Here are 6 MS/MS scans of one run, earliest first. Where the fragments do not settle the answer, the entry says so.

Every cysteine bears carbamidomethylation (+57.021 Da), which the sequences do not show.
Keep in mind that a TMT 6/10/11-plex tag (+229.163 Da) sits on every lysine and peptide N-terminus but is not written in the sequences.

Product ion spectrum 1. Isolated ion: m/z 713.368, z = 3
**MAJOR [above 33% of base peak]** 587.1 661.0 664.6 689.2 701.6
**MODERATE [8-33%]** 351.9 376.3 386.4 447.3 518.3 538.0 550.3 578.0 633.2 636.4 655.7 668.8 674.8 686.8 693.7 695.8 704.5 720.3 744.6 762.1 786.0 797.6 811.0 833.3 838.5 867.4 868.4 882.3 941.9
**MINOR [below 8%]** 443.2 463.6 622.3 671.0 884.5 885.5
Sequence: KDS[+79.9663]SSEVFSDAAK, probability 0.40 or KDSSS[+79.9663]EVFSDAAK, probability 0.35 or KDSS[+79.9663]SEVFSDAAK, probability 0.20
Protein: Rho GTPase-activating protein 21 (ARHGAP21, Q5T5U3) | Species: Homo sapiens
Annotation, assuming the first: b2++ at 351.9, y1 at 376.3, b3-H3PO4++ at 386.4, y2 at 447.3, y3 at 518.3, b6-H3PO4++ at 538.0, b6++ or b7-H3PO4++ at 587.1, y4 at 633.2, b7++ at 636.4, b8-H3PO4++ at 661.0, b9-H3PO4++ at 704.5, y5 at 720.3, b10-H3PO4++ at 762.1, b11-H3PO4++ at 797.6, b10++ at 811.0, y6 at 867.4, y6 M+1 at 868.4

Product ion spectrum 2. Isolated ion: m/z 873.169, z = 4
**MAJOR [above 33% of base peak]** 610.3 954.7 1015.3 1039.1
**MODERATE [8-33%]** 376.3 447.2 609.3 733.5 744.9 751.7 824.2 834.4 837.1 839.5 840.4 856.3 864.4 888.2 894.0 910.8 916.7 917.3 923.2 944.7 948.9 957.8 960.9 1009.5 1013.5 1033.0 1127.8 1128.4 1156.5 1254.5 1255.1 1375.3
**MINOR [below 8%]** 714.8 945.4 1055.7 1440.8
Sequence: WDS[+79.9663]YENLSADGEVLHTQGPVDGSLYAK, probability 0.40 or WDSYENLS[+79.9663]ADGEVLHTQGPVDGSLYAK, probability 0.25 or WDSY[+79.9663]ENLSADGEVLHTQGPVDGSLYAK, probability 0.20
Protein: Tensin-3 (TNS3, Q68CZ2) | Species: Homo sapiens
Annotation, assuming the first: y1 at 376.3, y2 at 447.2, y3 at 610.3, y22+++ at 834.4, b13-H3PO4++ at 839.5, b13++ at 888.2, b14++ at 944.7, y25-H3PO4+++ at 954.7, b15++ at 1013.5, b16-H3PO4++ at 1015.3, b16-NH3++ at 1055.7, b18++ or b19-H3PO4++ at 1156.5, b20++ at 1254.5, b23-H2O++ or b9 at 1375.3, b24++ at 1440.8

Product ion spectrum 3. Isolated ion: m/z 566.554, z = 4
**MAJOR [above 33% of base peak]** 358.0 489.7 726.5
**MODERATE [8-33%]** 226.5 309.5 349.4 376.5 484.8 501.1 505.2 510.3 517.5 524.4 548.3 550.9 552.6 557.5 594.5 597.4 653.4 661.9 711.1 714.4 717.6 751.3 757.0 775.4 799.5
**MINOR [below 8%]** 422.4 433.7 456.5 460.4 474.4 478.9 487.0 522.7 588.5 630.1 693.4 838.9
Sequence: QIS[+79.9663]LPDLSQEEPQLK, probability 0.95
Protein: Mitochondrial fission regulator 1 (MTFR1, Q15390) | Species: Homo sapiens
Annotation: y3++ at 309.5, b1 at 358.0, y1 or b4++ at 376.5, y5++ at 422.4, y6++ at 487.0, b7-H3PO4++ at 489.7, y7++ at 550.9, y8++ at 594.5, b9-H3PO4++ at 597.4, b4-H3PO4 at 653.4, b10-H3PO4++ at 661.9, b10++ at 711.1, y4 at 714.4, b11-H3PO4++ at 726.5, b4 at 751.3, y11++ at 757.0, b11++ at 775.4, b13-H3PO4++ at 838.9

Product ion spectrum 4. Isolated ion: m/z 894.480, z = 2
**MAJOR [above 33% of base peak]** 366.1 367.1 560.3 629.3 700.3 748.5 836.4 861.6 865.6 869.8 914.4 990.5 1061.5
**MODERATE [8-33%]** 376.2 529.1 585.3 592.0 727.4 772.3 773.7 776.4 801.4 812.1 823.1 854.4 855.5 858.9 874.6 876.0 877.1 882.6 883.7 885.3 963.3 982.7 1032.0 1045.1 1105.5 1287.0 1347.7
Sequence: LLEDTLFPSS[+79.9663]K, probability 0.55 or LLEDTLFPS[+79.9663]SK, probability 0.40
Protein: Chromosome alignment-maintaining phosphoprotein 1 (CHAMP1, Q96JM3) | Species: Homo sapiens
Annotation, assuming the first: y1 at 376.2, b3 at 585.3, y4-H3PO4 at 629.3, b4 at 700.3, y4 at 727.4, y5-H3PO4 at 776.4, b5 at 801.4, p-H2O++ at 885.3, b6 at 914.4, y7-H3PO4 at 990.5, b7 at 1061.5, y8-H3PO4 at 1105.5, y10-H3PO4 at 1347.7

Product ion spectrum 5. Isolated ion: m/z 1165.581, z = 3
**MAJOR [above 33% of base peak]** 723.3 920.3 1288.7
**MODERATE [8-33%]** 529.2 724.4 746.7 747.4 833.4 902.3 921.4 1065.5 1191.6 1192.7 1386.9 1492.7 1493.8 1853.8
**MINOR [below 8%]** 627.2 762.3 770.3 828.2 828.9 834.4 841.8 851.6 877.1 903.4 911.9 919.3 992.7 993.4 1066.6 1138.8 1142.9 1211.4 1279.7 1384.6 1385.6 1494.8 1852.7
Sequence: SET[+79.9663]PPVPPPPPYLASYPGFPENGAPGPPISR, probability 0.55 or S[+79.9663]ETPPVPPPPPYLASYPGFPENGAPGPPISR, probability 0.35
Protein: Protein PRRC2A (PRRC2A, P48634) | Species: Homo sapiens
Annotation, assuming the first: b3-H3PO4 at 529.2, b3 at 627.2, y7 at 723.3, y7 M+1 at 724.4, y15++ at 746.7, y16++ at 828.9, y9-H2O at 833.4, y9-H2O M+1 at 834.4, y9 at 851.6, b14++ at 877.1, b6-H2O at 902.3, b6-H2O M+1 at 903.4, b6 or b15++ at 920.3, y12 at 1191.6, y12 M+1 at 1192.7, b24++ at 1386.9, y15 at 1492.7, y15 M+1 at 1493.8

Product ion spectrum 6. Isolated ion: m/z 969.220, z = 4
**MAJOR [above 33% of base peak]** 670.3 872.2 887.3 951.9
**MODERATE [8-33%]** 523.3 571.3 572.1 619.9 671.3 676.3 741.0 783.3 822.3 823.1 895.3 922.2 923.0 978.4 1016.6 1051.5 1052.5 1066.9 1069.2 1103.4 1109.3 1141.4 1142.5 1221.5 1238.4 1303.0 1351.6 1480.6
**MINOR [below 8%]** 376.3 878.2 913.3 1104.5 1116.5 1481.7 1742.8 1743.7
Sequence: GSDS[+79.9663]PAADVEIEYVTEEPEIYEPNFIFFK, probability 0.75 or GS[+79.9663]DSPAADVEIEYVTEEPEIYEPNFIFFK, probability 0.15
Protein: Splicing factor 3B subunit 2 (SF3B2, Q13435) | Species: Homo sapiens
Annotation, assuming the first: y1 at 376.3, y2 at 523.3, y7++ at 571.3, b10++ at 619.9, y3 at 670.3, y3 M+1 at 671.3, b11++ at 676.3, b12++ at 741.0, y4 at 783.3, b13++ at 822.3, b14++ at 872.2, b7-NH3 at 878.2, y12++ at 887.3, b7 at 895.3, b15-H2O++ at 913.3, b15++ at 922.2, y13++ at 951.9, b16-H2O++ or b16-NH3++ at 978.4, b17++ at 1051.5, y15++ at 1066.9, b9 at 1109.3, y16++ at 1116.5, y7 at 1141.4, b20++ at 1221.5, b10 at 1238.4, b21++ at 1303.0, b11 at 1351.6, b12 at 1480.6, b12 M+1 at 1481.7, b14 at 1742.8, b14 M+1 at 1743.7

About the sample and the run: organism=Homo sapiens. Experimental condition: strain: HEK293T; material: cells; extract: phosphopeptide enrichment (Fe-NTA); fraction: 6. Proteolytic enzyme: trypsin. Note that the data were acquired on Orbitrap Fusion Lumos with CID fragmentation. The fragment scans are low resolution (about ±0.5 m/z).